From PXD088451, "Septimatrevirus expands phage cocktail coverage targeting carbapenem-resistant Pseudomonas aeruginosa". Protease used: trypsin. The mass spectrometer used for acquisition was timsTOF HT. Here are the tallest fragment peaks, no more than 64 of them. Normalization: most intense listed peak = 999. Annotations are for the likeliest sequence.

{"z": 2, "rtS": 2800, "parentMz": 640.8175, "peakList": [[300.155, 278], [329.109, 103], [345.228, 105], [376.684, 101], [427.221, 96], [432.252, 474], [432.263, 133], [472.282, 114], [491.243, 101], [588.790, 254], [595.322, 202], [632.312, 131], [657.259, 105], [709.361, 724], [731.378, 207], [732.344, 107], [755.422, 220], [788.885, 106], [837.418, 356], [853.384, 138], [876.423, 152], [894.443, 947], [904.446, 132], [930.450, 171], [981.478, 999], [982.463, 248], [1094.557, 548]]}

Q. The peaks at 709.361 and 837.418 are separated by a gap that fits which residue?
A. Peak-to-peak difference 128.057; matches glutamine (Q), residue mass 128.059.

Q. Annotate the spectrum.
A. y3 +LGR (345.228); y4 +S (432.252); y5 +Y (595.322); y6 +N (709.361); y7 +Q (837.418); y8 +G (894.443); y9 +S (981.478); y9++ (491.243); y10 +L (1094.557); b3 +DAL (300.155); y8-H2O (876.423); prec-NH3++ (632.312)

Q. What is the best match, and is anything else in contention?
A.
  DALSGQNYSLGR: very high, 99%

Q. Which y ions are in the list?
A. y3, y4, y5, y6, y7, y8, y9 and y10.

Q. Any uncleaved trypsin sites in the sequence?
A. No missed cleavages.

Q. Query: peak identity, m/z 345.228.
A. m/z 345.228 is labelled y3, which refers to the last 3 residues (LGR), charge 1+.